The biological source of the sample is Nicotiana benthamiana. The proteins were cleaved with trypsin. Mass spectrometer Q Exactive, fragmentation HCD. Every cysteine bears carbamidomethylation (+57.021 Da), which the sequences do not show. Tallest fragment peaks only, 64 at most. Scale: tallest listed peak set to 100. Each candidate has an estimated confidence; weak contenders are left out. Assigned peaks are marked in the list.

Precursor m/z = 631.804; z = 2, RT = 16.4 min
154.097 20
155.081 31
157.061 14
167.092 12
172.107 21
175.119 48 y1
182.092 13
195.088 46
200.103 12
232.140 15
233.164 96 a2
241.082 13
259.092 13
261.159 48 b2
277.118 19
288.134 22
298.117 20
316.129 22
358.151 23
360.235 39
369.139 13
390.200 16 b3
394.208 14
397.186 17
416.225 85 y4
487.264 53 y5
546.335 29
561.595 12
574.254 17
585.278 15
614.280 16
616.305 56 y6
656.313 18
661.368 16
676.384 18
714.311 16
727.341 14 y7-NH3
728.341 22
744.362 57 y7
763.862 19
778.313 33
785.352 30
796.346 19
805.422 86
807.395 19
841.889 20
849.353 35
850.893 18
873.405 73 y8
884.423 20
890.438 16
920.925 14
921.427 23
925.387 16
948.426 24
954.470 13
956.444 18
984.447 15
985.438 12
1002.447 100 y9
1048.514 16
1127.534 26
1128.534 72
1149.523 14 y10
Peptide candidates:
* LFEEQEAPGSR (confidence 99%)
Modifications: none
Calculated monoisotopic mass: 1261.5939 Da
Backbone bonds with an ion: 8 of 10
Measured neutral mass: 1261.593 Da
Stretches of unproven order: P8-S10